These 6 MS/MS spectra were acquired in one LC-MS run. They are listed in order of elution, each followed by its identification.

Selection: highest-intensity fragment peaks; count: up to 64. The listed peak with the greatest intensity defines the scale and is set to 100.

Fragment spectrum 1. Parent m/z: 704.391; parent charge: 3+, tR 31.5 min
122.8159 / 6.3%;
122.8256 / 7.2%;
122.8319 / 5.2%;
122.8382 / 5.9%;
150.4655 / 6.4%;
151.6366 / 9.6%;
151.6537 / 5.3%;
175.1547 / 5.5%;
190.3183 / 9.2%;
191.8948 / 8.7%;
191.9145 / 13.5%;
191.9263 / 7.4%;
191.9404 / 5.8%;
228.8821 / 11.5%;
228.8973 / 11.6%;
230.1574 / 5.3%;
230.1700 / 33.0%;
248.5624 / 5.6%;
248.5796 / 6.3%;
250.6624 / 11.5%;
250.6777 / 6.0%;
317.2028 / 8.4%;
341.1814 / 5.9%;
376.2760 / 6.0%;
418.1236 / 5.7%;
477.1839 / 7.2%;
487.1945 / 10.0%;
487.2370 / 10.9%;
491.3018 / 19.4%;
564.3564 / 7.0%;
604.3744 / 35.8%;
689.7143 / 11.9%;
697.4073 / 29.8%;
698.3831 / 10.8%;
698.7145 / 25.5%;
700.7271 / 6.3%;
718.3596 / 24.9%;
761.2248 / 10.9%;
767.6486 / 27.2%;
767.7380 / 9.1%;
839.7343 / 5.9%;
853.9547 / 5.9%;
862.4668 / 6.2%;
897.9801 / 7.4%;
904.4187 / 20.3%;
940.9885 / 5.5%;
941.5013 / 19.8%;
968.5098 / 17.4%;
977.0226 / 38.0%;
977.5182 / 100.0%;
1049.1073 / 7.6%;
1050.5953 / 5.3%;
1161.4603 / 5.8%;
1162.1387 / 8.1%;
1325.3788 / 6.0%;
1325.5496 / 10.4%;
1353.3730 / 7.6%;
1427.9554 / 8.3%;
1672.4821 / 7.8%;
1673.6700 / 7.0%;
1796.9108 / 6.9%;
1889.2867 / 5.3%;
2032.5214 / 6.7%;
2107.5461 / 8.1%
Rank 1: [TMT6plex]-SANTDADK[TMT6plex]NTATSK[TMT6plex]
How sure: probable
Identified fragments: 230.1700 = whole tag, 317.2028 = b1, 376.2760 = y1, 564.3564 = y3, 604.3744 = y7++, 697.4073 = y9++, 698.3831 = precursor-H2O+++, 698.7145 = precursor-NH3+++, 718.3596 = b5, 853.9547 = y12-NH3++, 862.4668 = y12++, 897.9801 = y13++, 904.4187 = b7

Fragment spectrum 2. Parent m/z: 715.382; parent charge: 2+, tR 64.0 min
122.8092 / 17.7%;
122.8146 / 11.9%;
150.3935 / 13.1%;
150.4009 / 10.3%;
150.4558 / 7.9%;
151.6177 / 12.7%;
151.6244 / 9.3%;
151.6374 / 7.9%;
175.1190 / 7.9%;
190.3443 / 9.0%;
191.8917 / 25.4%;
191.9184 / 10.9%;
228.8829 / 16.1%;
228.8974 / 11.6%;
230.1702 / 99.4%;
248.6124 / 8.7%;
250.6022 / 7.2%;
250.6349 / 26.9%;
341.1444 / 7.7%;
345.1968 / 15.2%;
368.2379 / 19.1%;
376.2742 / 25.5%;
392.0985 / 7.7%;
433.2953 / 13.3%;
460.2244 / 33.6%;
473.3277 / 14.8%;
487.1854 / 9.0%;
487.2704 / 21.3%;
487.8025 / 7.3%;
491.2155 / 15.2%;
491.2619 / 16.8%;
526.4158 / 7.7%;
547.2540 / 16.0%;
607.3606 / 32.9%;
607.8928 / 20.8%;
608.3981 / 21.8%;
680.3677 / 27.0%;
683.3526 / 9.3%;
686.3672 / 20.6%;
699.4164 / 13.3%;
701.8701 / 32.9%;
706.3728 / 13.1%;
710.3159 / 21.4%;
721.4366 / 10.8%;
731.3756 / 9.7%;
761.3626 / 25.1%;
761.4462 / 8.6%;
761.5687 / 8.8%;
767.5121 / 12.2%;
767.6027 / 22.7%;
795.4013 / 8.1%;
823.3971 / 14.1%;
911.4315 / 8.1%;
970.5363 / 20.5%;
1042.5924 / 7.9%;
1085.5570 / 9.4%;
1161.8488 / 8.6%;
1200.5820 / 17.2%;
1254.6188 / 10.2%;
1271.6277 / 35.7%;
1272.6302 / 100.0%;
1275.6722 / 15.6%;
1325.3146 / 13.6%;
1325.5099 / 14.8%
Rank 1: [TMT6plex]-DDSYLSSGK[TMT6plex]
How sure: confident
Identified fragments: 230.1702 = whole tag, 345.1968 = b1, 376.2742 = y1, 433.2953 = y2, 460.2244 = b2, 547.2540 = b3, 607.3606 = y4, 706.3728 = precursor-H2O++, 710.3159 = b4, 795.4013 = a5, 823.3971 = b5, 970.5363 = y7, 1085.5570 = y8

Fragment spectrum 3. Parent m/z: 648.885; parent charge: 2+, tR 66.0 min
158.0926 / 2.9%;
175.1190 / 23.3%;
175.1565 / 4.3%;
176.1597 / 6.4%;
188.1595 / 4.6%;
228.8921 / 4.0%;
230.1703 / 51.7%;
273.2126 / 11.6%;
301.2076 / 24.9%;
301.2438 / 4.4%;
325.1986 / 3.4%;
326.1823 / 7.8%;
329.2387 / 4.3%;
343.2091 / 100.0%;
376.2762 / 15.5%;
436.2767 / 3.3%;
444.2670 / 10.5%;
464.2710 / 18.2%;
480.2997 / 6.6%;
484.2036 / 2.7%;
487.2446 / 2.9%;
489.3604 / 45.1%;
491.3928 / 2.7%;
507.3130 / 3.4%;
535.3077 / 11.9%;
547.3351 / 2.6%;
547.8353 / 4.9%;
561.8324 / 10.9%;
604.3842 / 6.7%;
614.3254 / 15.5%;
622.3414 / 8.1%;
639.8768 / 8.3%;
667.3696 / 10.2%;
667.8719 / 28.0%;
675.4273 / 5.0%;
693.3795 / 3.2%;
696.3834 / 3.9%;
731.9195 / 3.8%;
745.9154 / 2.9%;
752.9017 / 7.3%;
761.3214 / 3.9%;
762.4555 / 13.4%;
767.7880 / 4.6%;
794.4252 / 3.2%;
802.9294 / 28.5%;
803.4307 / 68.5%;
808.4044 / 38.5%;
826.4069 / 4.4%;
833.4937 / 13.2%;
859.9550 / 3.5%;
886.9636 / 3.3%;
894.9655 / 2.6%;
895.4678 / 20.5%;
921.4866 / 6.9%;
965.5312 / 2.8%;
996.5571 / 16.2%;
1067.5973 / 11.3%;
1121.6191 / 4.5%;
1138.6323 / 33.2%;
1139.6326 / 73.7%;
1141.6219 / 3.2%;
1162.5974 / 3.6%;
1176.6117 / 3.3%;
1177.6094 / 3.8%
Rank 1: [TMT6plex]-AYASADLK[TMT6plex]
How sure: confident
Identified fragments: 230.1703 = whole tag, 273.2126 = a1, 301.2076 = b1, 376.2762 = y1, 436.2767 = a2, 464.2710 = b2, 489.3604 = y2, 507.3130 = a3, 535.3077 = b3, 604.3842 = y3, 622.3414 = b4, 639.8768 = precursor-H2O++, 675.4273 = y4, 693.3795 = b5, 762.4555 = y5, 808.4044 = b6, 833.4937 = y6, 921.4866 = b7, 996.5571 = y7

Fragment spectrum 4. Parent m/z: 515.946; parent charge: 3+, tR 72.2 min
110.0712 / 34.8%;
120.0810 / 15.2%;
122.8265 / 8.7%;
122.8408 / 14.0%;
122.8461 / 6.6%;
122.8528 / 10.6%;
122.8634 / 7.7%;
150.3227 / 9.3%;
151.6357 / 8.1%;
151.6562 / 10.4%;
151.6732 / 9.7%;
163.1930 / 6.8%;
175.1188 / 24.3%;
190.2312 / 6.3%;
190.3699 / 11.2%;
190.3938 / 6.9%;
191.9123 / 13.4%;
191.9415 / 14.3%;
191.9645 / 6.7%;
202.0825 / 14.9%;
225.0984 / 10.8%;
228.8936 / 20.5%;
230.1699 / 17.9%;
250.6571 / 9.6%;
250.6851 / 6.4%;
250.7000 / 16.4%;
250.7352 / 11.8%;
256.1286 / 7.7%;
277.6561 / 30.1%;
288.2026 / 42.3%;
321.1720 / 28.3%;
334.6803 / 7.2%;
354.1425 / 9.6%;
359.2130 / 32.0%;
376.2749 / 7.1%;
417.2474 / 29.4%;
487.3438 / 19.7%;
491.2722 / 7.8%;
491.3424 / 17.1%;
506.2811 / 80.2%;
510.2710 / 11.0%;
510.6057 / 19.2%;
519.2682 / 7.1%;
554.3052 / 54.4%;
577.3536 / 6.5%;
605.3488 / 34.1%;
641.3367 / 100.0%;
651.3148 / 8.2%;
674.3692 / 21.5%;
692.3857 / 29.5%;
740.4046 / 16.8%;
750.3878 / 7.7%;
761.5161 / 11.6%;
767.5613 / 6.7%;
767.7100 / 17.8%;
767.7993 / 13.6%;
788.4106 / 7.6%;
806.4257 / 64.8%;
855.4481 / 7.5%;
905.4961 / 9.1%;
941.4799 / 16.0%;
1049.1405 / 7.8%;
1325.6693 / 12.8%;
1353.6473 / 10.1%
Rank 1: [TMT6plex]-EFVSNVSHELR
How sure: confident
Identified fragments: 110.0712 = Imm-H, 120.0810 = Imm-F, 175.1188 = y1, 202.0825 = int SN, 225.0984 = int SH, 230.1699 = whole tag, 277.6561 = y4++, 288.2026 = y2, 321.1720 = y5++, 354.1425 = int SHE, 359.2130 = b1, 417.2474 = y3, 506.2811 = b2, 510.2710 = precursor-NH3+++, 510.6057 = precursor-NH3+++ iso1, 554.3052 = y4, 577.3536 = a3, 605.3488 = b3, 641.3367 = y5, 674.3692 = b4-H2O, 692.3857 = b4, 740.4046 = y6, 788.4106 = b5-H2O, 806.4257 = b5, 905.4961 = b6, 941.4799 = y8

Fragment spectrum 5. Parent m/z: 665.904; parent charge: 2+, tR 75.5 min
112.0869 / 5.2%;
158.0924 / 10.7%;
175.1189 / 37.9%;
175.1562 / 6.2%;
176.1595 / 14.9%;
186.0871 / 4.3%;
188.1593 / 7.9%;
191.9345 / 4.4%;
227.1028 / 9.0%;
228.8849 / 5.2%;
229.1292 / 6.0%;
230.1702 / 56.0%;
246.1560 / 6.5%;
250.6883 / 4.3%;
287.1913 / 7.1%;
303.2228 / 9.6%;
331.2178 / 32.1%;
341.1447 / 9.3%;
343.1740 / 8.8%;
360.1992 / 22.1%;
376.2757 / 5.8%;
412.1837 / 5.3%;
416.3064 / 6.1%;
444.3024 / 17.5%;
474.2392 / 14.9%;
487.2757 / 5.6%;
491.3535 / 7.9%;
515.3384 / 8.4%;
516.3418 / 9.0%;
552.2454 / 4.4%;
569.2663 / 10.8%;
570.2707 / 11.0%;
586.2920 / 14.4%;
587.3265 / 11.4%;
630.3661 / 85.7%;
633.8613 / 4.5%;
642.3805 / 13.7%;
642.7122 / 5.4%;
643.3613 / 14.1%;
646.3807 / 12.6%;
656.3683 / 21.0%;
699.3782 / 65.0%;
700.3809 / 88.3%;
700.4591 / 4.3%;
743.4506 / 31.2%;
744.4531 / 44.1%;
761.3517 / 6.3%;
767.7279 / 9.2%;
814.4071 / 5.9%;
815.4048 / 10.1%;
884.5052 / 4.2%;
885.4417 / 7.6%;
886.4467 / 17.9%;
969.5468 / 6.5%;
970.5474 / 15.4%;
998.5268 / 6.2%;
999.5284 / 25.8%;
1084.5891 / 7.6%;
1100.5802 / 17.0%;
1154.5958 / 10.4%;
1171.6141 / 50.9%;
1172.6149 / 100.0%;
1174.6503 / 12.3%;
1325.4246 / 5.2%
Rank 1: [TMT6plex]-DELPATVK[TMT6plex]
How sure: probable
Identified fragments: 230.1702 = whole tag, 376.2757 = y1, 474.2392 = b2, 587.3265 = b3

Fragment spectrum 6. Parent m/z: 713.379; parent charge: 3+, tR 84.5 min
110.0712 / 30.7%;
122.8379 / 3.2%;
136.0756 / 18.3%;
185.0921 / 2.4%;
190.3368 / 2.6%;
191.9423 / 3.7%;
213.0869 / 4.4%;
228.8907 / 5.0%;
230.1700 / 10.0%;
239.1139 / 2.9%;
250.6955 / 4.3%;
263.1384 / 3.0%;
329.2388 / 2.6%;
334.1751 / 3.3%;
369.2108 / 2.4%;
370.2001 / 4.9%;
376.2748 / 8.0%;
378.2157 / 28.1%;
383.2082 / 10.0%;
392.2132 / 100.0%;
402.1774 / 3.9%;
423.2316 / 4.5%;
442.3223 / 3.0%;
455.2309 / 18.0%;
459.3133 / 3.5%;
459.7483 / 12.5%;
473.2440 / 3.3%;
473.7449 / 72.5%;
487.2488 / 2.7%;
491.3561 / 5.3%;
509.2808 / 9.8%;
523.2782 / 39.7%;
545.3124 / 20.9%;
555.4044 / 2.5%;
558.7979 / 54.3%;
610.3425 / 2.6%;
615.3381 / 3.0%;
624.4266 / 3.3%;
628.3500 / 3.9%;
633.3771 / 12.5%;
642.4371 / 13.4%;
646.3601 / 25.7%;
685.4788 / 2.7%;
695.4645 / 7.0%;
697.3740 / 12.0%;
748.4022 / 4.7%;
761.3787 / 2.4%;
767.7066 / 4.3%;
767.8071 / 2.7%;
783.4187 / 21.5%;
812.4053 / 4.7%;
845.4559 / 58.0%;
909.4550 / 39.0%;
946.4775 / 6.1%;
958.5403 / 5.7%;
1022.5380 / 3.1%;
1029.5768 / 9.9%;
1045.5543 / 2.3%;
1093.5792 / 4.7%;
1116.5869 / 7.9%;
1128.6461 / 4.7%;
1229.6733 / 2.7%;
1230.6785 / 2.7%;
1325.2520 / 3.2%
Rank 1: [TMT6plex]-ISDTHYVALPDSSM[Oxidation]K[TMT6plex]
How sure: confident
Identified fragments: 110.0712 = Imm-H, 136.0756 = Imm-Y, 185.0921 = int PD-CO, 213.0869 = int PD, 230.1700 = whole tag, 239.1139 = int TH, 263.1384 = int YV, 334.1751 = int YVA, 376.2748 = y1, 383.2082 = b5-H2O++, 392.2132 = b5++, 402.1774 = int THY, 423.2316 = y6-CH4SO++, 455.2309 = y6++, 459.3133 = y2-CH4SO, 473.7449 = b6++, 523.2782 = b7++, 545.3124 = b3, 558.7979 = b8++, 610.3425 = y3, 615.3381 = b9++, 628.3500 = b4-H2O, 633.3771 = y4-CH4SO, 646.3601 = b4, 697.3740 = y4, 748.4022 = y5-CH4SO, 783.4187 = b5, 812.4053 = y5, 845.4559 = y6-CH4SO, 909.4550 = y6, 946.4775 = b6, 958.5403 = y7-CH4SO, 1022.5380 = y7, 1029.5768 = y8-CH4SO, 1045.5543 = b7, 1093.5792 = y8, 1116.5869 = b8, 1128.6461 = y9-CH4SO, 1229.6733 = b9, 1230.6785 = b9 iso1

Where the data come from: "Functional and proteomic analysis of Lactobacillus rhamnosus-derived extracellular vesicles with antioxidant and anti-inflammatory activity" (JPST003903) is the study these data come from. The sample analysed here came from Lacticaseibacillus rhamnosus. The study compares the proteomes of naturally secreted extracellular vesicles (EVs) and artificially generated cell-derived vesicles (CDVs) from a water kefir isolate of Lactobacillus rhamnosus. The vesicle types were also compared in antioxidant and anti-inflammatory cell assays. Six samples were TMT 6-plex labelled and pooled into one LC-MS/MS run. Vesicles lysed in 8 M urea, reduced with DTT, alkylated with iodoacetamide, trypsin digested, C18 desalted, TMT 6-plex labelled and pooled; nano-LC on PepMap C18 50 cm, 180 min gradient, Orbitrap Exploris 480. Experimental condition: strain: BS-Pro-8 (KCTC 15876BP); material: bacterial vesicles (extracellular vesicles and cell-derived vesicles, pooled); method: TMT 6-plex, nano-LC C18, Orbitrap Exploris 480; tmt channels: extracellular vesicles and cell-derived vesicles. Cleavage enzyme: trypsin. Method used for fragmentation: HCD.